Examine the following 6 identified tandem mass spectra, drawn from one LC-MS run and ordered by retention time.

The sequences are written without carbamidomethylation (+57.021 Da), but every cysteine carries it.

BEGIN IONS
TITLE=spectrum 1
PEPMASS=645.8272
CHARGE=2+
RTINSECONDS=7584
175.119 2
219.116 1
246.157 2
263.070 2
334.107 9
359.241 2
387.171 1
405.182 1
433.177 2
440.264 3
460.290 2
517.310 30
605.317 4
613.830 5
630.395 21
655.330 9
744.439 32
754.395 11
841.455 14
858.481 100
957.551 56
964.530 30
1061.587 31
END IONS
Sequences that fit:
#1 ADM(ox)VNNLGTIAR (very high)
Theoretical neutral mass: 1289.6398 Da; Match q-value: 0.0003
Ions assigned: 858.481 [y8], 957.551 [y9], 744.439 [y7], 517.310 [y5], 630.395 [y6], 841.455 [y8-NH3], 334.107 [b3], 613.830 [precursor-CH4SO++], 460.290 [y4], 359.241 [y3], 246.157 [y2], 175.119 [y1], 433.177 [b4], 263.070 [int. DM(ox)], 405.182 [a4]

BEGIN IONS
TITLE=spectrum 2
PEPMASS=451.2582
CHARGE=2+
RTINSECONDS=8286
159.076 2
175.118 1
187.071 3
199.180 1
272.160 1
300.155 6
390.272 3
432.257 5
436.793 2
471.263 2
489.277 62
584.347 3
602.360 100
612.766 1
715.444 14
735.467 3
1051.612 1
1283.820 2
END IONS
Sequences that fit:
#1 DAILGSLGR (very high)
Theoretical neutral mass: 900.5029 Da; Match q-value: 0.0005
Ions assigned: 602.360 [y6], 489.277 [y5], 715.444 [y7], 300.155 [b3], 432.257 [y4], 584.347 [y6-H2O], 187.071 [b2], 471.263 [y5-H2O], 159.076 [a2], 272.160 [a3], 175.118 [y1]

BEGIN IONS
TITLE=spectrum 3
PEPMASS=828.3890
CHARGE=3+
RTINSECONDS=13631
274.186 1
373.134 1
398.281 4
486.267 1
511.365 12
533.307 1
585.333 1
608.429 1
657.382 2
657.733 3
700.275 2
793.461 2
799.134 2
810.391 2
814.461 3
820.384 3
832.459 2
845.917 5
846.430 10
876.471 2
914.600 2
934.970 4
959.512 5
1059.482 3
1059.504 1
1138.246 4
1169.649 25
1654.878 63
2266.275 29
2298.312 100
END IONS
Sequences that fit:
#1 (ac)-AGAEDEPSGESNQPLISSSVPDVR (high)
Theoretical neutral mass: 2482.1460 Da; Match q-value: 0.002
Ions assigned: 1169.649 [y11], 846.430 [y8], 959.512 [y9], 934.970 [y18++], 585.333 [y5], 486.267 [y4], 274.186 [y2]

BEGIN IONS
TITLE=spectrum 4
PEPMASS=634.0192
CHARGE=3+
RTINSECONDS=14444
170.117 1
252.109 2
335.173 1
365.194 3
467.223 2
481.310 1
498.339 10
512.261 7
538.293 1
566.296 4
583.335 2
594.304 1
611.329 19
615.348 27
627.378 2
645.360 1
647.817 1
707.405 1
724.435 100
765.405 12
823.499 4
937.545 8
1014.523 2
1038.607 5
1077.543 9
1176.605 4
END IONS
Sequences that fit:
#1 NHLFVPGPTNVPEPILR (very high)
Theoretical neutral mass: 1899.0367 Da; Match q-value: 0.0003
Ions assigned: 724.435 [y6], 611.329 [b5], 765.405 [b7], 498.339 [y4], 1077.543 [b10], 937.545 [y8], 512.261 [b4], 1038.607 [y9], 1176.605 [b11], 566.296 [int. PGPTNV], 823.499 [y7], 365.194 [b3], 467.223 [int. PGPTN], 583.335 [a5], 627.378 [y5], 252.109 [b2], 707.405 [y6-NH3], 594.304 [b5-NH3], 481.310 [y4-NH3], 645.360 [y12++]

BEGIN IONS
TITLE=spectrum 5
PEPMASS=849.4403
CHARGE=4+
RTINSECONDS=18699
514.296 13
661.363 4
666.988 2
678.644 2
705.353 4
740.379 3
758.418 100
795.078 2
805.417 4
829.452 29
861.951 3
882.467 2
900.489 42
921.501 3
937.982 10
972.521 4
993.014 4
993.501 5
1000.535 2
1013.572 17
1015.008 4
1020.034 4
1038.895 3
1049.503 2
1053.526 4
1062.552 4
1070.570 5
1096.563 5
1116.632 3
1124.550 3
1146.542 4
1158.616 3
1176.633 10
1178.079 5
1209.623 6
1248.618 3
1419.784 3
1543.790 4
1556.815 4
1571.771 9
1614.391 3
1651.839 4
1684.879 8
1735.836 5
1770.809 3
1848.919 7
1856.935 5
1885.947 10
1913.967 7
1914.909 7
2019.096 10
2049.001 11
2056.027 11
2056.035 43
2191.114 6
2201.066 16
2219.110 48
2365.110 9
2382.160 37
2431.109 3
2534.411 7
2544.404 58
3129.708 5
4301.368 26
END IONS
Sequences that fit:
#1 LGYNSLGAFATINHLHFQAYYLAAPFPIER (high)
Theoretical neutral mass: 3393.7299 Da; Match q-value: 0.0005
Ions assigned: 758.418 [y6], 2219.110 [b20], 2056.035 [b19], 900.489 [y8], 2382.160 [b21], 829.452 [y7], 1013.572 [y9], 2201.066 [b20-H2O], 514.296 [y4], 1176.633 [y10], 2365.110 [b21-NH3], 1856.935 [b17], 993.501 [b27+++], 661.363 [y5], 705.353 [b7], 1158.616 [y10-H2O]

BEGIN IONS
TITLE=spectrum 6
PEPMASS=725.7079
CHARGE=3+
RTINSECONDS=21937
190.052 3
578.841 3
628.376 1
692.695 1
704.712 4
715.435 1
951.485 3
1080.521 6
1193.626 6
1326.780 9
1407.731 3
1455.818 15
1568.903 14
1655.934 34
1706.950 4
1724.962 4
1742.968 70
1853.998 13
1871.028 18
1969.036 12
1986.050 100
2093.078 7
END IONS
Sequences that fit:
#1 (ac)-M(ox)DQSSLEAVVVRLEQAVSR (very high)
Theoretical neutral mass: 2174.1001 Da; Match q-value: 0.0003
Ions assigned: 1986.050 [y18], 1742.968 [y16], 1655.934 [y15], 1871.028 [y17], 1455.818 [y13], 1568.903 [y14], 1853.998 [y17-NH3], 1969.036 [y18-NH3], 1326.780 [y12], 1724.962 [y16-H2O], 190.052 [b1], 578.841 [y10++], 628.376 [y11++]

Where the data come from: Sampled organism(s): Physcomitrium patens. Proteins were proteolysed with trypsin. Analysis was carried out on LTQ Orbitrap Velos.